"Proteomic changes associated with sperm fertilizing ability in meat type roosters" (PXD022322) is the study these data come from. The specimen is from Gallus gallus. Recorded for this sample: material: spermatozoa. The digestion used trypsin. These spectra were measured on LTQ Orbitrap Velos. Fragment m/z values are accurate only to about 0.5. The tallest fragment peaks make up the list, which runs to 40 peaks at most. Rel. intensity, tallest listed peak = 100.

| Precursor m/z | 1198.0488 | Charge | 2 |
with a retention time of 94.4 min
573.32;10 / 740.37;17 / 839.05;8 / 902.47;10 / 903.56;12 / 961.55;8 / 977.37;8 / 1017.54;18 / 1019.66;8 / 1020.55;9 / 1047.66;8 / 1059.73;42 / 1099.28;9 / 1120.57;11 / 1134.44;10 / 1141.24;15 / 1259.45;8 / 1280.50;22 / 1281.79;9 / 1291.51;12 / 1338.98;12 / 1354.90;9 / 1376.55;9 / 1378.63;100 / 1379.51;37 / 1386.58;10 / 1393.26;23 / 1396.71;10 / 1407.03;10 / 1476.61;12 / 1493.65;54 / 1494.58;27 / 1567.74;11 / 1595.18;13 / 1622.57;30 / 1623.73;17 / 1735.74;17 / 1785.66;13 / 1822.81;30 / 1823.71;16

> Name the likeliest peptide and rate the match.
NYPVVSIEDPFDQDDWAAWK, probability 99%

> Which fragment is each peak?
y_11+ 1378.63
y_12+ 1493.65
y_18++ 1059.73
y_11+ M+1 1379.51
y_13+ 1622.57
y_15+ 1822.81
y_12+ M+1 1494.58
b_9+ 1017.54
y_14+ 1735.74
y_13+ M+1 1623.73
y_15+ M+1 1823.71
y_19++ 1141.24
y_12-NH3+ 1476.61
y_9+ 1134.44
b_5+ 573.32
b_8+ 902.47
b_12+ 1376.55
y_8+ 1019.66
y_16++ 961.55

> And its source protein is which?
Alpha-enolase (ENO1, P51913), residues 286 to 305.

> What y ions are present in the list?
y8, y9, y11, y12, y13, y14, y15, y16, y18 and y19.

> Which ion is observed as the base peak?
The peak at m/z 1378.63 is the ion y_11+, which here means the last 11 residues (PFDQDDWAAWK), charge 1+.